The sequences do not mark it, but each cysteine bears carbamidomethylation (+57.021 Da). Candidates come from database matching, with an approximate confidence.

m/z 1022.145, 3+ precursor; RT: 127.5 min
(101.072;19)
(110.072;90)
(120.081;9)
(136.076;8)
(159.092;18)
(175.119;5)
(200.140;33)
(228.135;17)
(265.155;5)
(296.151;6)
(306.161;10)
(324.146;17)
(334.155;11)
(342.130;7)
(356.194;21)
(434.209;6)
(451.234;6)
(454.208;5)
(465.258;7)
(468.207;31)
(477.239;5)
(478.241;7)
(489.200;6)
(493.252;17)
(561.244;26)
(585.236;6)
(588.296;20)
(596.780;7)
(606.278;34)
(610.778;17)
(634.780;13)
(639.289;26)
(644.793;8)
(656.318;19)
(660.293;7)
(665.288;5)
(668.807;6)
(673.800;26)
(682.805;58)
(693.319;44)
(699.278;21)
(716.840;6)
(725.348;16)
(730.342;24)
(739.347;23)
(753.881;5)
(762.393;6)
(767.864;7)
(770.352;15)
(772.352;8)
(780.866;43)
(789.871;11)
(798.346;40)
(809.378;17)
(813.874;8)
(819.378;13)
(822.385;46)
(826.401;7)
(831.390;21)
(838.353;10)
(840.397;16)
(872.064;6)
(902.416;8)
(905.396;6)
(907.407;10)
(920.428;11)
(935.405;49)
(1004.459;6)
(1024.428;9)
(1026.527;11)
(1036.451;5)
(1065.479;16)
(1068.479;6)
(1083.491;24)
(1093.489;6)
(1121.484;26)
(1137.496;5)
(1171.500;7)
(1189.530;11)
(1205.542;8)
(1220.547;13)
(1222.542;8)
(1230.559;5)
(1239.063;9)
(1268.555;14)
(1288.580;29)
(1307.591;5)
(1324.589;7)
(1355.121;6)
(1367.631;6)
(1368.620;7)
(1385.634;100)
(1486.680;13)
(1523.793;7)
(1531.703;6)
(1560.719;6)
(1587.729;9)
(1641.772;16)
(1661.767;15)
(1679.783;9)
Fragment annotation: 101.072: Imm-Q; 110.072: Imm-H; 120.081: Imm-F; 136.076: Imm-Y; 159.092: Imm-W; 200.140: a2; 228.135: b2; 265.155: y2; 296.151: internal-HW-CO; 306.161: internal-WF-CO; 324.146: internal-HW; 334.155: internal-WF; 356.194: b3; 451.234: y3; 465.258: a4; 493.252: b4; 585.236: internal-PPCTE; 588.296: y4; 610.778: b9^2; 639.289: b10^2; 644.793: y10^2; 656.318: b5; 673.800: b11-H2O^2; 682.805: b11^2; 693.319: y11^2; 699.278: internal-PPCTEN; 730.342: b12-H2O^2; 739.347: b12^2; 780.866: b13-H2O^2; 789.871: b13^2; 819.378: b6; 831.390: b14-H2O^2; 840.397: b14^2; 902.416: b7-H2O; 920.428: b7; 1065.479: b8-H2O; 1083.491: b8; 1189.530: b20^2; 1220.547: b9; 1230.559: b21-NH3^2; 1239.063: b21^2; 1288.580: y10; 1307.591: b22^2; 1355.121: y22^2; 1367.631: y11-H2O; 1385.634: y11; 1486.680: y12; 1560.719: b13-H2O; 1587.729: y13; 1661.767: b14-H2O; 1679.783: b14
Proposed sequence: NLQHYYTYHGSLTTPPCTENVHWFV (99%)
Mods: only the fixed ones | Theoretical neutral mass: 3063.3974 Da | Cleavages seen: 18 of 24 | Taxon: Homo sapiens | Order not shown by the fragments: N1-L2, P16-N20, F24-V25

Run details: Organism of origin: Homo sapiens. Conditions of this sample: material: stimulated saliva; extract: LysC and trypsin digest; method: nano-LC C18 reversed phase, Q Exactive HF, top12 DDA HCD. Fragmented by HCD.